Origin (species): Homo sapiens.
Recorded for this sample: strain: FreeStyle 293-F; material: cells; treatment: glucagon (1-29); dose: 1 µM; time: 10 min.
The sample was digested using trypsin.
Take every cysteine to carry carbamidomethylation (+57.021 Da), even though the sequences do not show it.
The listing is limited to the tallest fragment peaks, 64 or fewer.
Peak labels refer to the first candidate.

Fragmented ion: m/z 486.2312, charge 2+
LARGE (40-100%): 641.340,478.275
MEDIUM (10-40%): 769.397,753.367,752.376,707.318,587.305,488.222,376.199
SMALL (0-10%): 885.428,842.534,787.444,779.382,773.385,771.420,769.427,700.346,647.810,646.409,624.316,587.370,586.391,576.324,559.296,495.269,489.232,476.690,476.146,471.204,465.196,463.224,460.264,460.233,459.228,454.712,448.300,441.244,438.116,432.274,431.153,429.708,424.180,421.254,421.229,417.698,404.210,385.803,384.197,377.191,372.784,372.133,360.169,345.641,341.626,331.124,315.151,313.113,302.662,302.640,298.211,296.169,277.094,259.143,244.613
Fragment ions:
313.113  b3-H2O
331.124  b3
345.641  b6-NH3²⁺
377.191  int. YGR
421.254  y3
460.264  y4-H2O
478.275  y4
624.316  y5-NH3
641.340  y5
752.376  y6-NH3
769.397  y6
Peptide candidates:
- SDQYGRVF (prob. 99%)
Modifications: none; Molecular formula: C43H62N12O14; Precursor mass error: -3.1 ppm; Explained intensity: 53%; Bonds covered: 4 of 7; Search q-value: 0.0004; Protein match: Protease 1 (P15636); Residues: 429-436